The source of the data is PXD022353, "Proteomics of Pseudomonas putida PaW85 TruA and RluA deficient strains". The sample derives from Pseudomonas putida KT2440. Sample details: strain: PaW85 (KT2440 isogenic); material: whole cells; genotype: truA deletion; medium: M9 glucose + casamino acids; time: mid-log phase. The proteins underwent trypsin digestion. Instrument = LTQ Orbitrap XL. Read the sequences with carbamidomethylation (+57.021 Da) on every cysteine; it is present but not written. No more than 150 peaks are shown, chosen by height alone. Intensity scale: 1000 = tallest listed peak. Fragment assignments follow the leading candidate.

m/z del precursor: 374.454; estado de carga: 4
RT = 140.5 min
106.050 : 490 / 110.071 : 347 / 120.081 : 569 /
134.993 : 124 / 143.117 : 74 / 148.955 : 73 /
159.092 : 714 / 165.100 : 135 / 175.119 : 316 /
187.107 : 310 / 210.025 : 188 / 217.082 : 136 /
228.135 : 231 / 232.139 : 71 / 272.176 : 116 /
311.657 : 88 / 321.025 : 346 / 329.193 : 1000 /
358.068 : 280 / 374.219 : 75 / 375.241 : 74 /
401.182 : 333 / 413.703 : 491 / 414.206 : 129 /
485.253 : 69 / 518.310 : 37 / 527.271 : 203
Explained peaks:
175.12 y1 +R
232.14 y2 +G
329.19 y3 +P
165.10 y3^2
485.25 b4
311.66 b5^2 +H
413.70 b7^2 +FG
527.27 b9^2 +LN
228.14 int(LN)
110.07 Imm-H
120.08 Imm-F
414.21 b7^2 iso1
Best hit: HAYLHFGLNIPGR
Certainty: low
Competing matches: HAYLHFGLNLPGR (low)
Leucine and isoleucine cannot be told apart here.